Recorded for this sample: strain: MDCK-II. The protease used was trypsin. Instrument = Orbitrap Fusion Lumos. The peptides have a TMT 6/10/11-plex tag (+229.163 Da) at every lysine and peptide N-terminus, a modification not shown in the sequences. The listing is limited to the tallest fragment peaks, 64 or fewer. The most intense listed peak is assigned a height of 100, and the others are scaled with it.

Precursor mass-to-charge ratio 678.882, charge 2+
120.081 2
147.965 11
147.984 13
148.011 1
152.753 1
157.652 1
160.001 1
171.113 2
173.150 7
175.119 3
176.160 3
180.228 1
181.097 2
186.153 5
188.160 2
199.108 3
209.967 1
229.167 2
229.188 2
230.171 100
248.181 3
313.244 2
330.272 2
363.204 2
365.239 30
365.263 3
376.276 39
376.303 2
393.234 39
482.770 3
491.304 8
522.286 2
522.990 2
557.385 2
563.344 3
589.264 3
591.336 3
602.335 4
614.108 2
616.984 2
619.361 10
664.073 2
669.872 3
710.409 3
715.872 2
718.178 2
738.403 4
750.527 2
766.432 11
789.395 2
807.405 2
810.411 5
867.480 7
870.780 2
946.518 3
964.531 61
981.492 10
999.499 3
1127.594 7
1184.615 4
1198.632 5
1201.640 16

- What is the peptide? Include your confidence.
  #1 YPTFQDK, probability 99%

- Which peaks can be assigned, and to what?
  120.081 imm. F
171.113 PT-CO internal
181.097 PT-H2O internal
199.108 PT internal
230.171 cleaved tag
365.239 a1
376.276 y1
393.234 b1
482.770 y6²⁺
491.304 y2
563.344 a3
589.264 PTFQD internal
591.336 b3
602.335 y3-NH3
619.361 y3
669.872 parent-H2O²⁺
710.409 a4
738.403 b4
766.432 y4
867.480 y5
946.518 y6-H2O
964.531 y6
981.492 b6

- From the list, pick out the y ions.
  y1, y2, y3, y4, y5 and y6.

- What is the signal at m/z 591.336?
  m/z 591.336 is assigned as b3, that is, the first 3 residues (YPT), charge 1+.

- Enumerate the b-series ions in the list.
  b1, b3, b4 and b6.

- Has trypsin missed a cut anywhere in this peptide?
  Missed sites: 0.